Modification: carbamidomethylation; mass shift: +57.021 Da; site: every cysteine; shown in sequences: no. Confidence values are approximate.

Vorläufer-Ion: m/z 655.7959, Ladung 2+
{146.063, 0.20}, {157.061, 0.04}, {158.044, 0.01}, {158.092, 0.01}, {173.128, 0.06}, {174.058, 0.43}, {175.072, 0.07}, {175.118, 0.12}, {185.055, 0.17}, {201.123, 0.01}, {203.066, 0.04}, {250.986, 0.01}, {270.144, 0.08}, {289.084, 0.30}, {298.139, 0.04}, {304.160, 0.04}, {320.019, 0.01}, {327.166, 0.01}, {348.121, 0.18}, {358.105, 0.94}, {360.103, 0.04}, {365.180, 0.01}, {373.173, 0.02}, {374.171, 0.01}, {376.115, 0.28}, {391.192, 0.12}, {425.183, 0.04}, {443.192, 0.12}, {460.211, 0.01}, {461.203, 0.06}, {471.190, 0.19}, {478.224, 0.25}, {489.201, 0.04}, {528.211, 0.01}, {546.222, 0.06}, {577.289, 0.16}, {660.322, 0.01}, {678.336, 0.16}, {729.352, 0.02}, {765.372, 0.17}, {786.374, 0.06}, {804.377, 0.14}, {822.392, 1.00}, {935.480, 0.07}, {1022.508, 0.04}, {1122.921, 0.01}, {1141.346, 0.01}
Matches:
- (ac)-MDSIGSTVSSER [confident, 99%]
Chemical formula: C51H87N15O23S
Mass error: -3.6 ppm
From protein: Max dimerization protein 1 (MXD1, Q05195)
Protein positions: 143-154
Measured neutral mass: 1309.577 Da
Order not shown by the fragments: none
Peak assignments: a1 (146.06), int SS-H2O (157.06), y1-NH3 (158.09), int SI-CO (173.13), b1 (174.06), int SS (175.07), y1 (175.12), int DS-H2O (185.06), int SI (201.12), int DS (203.07), b2 (289.08), y2 (304.16), a3 (348.12), b3-H2O (358.11), int DSIG (373.17), y3-NH3 (374.17), b3 (376.12), y3 (391.19), y4-H2O (460.21), y4-NH3 (461.20), b4-H2O (471.19), y4 (478.22), b4 (489.20), b5-H2O (528.21), b5 (546.22), y5 (577.29), y6-H2O (660.32), y6 (678.34), y7 (765.37), y8-H2O (804.38), y8 (822.39), y9 (935.48), y10 (1022.51)

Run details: Organism(s): Homo sapiens. Digestion: trypsin. The data were collected using HCD fragmentation.